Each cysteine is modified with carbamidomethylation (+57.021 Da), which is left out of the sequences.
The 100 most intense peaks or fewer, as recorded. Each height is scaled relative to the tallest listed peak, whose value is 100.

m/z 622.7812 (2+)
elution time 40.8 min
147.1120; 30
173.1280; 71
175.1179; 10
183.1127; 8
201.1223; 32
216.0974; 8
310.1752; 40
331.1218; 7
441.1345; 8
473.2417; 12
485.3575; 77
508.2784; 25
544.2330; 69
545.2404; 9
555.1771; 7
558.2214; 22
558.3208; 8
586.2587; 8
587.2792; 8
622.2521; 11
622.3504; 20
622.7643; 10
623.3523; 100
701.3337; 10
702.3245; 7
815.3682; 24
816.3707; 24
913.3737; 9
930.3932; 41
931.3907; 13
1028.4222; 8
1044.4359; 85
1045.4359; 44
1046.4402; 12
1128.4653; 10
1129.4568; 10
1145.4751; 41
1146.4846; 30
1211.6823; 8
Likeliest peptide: VTNDNNNYYK [0.99]
Intensity explained: 65%
Species: Bdellovibrio bacteriovorus
Observed mass: 1243.548 Da
Order not shown by the fragments: none
Annotation: 1044.4359 y8, 173.1280 a2, 544.2330 b5, 1045.4359 y8 M+1, 1145.4751 y9, 930.3932 y7, 310.1752 y2, 201.1223 b2, 1146.4846 y9 M+1, 147.1120 y1, 815.3682 y6, 816.3707 y6 M+1, 931.3907 y7 M+1, 1046.4402 y8 M+2, 473.2417 y3, 701.3337 y5, 1128.4653 y9-NH3, 545.2404 b5 M+1, 913.3737 y7-NH3, 183.1127 b2-H2O, 587.2792 y4, 216.0974 internal-TN, 331.1218 internal-TND

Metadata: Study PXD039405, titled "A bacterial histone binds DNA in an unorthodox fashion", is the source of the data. Peptides were generated by digestion with trypsin. These are HCD spectra.